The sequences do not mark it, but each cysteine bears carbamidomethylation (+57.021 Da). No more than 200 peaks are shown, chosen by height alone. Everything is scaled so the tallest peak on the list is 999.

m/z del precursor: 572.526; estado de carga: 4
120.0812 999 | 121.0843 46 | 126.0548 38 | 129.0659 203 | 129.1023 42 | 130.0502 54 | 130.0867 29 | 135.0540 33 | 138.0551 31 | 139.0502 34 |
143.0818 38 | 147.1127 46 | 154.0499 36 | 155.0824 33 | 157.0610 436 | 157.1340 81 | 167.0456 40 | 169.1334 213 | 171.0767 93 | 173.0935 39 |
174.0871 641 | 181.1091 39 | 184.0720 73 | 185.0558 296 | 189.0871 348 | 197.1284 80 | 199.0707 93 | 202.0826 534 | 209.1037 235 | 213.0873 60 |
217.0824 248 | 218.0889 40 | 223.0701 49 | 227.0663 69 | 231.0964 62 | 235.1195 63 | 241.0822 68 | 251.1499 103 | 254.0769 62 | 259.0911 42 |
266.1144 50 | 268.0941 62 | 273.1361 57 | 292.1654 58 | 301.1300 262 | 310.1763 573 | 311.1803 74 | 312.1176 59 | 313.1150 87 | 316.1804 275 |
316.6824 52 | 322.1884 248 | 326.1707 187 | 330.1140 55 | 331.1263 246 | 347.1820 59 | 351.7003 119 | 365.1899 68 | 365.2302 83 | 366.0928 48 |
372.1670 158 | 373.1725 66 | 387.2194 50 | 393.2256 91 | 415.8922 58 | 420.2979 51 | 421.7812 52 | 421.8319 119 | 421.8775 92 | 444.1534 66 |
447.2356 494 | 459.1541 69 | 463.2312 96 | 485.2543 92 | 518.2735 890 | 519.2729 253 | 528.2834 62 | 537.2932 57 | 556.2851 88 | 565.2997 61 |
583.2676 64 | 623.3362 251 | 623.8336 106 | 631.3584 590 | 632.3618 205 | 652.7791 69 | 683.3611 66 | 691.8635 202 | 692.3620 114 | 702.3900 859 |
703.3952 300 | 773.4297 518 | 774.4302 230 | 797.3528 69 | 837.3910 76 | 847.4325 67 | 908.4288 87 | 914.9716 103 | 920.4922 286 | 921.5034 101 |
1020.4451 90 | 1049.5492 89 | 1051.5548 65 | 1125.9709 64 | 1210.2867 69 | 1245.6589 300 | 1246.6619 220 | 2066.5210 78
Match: NSEEAM(+15.99)NLHPVEFAALAHYK
Chance of being right: 0.99
Modified residues: oxidation on M6; Chemical formula: C101H151N27O32S; Theoretical neutral mass: 2286.0739 Da; Intensity explained: 79%; Source protein: Protein adenylyltransferase FICD (FICD, Q9BVA6); Location: 339-358; Species: Homo sapiens; Neutral mass: 2286.075 Da; Residues whose order the peaks leave open: N1-S2, E4-M6, N7-L8, P10-V11
Peak assignments: immonium F at 120.08 | immonium F iso1 at 121.08 | y1-H2O at 129.10 | y1-NH3 at 130.09 | AA internal at 143.08 | y1 at 147.11 | PV-CO internal at 169.13 | a2 at 174.09 | AH-CO internal at 181.11 | b2-H2O at 184.07 | b2-NH3 at 185.06 | SE-CO internal at 189.09 | PV internal at 197.13 | SE-H2O internal at 199.07 | b2 at 202.08 | AH internal at 209.10 | SE internal at 217.08 | EE-CO internal at 231.10 | HP internal at 235.12 | EE-H2O internal at 241.08 | LH internal at 251.15 | EE internal at 259.09 | HY-CO internal at 273.14 | y2-H2O at 292.17 | HY internal at 301.13 | y2 at 310.18 | y2 iso1 at 311.18 | b3-H2O at 313.12 | y5^2 at 316.18 | y5^2 iso1 at 316.68 | LAH internal at 322.19 | PVE internal at 326.17 | b3 at 331.13 | y6^2 at 351.70 | AHY internal at 372.17 | AHY internal iso1 at 373.17 | y7^2 at 387.22 | ALAH internal at 393.23 | y11^3 at 415.89 | y3 at 447.24 | HPVE internal at 463.23 | LAHY internal at 485.25 | y4 at 518.27 | y4 iso1 at 519.27 | y14^3 at 537.29 | y11^2 at 623.34 | y11^2 iso1 at 623.83 | y5 at 631.36 | y5 iso1 at 632.36 | y12^2 at 691.86 | y12^2 iso1 at 692.36 | y6 at 702.39 | y6 iso1 at 703.40 | y7 at 773.43 | y7 iso1 at 774.43 | y8 at 920.49 | y8 iso1 at 921.50 | y9 at 1049.55 | y11 at 1245.66 | y11 iso1 at 1246.66

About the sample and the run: Source species: Homo sapiens. Sample details: method: LC-MS/MS Q Exactive. MS/MS fragmentation: HCD.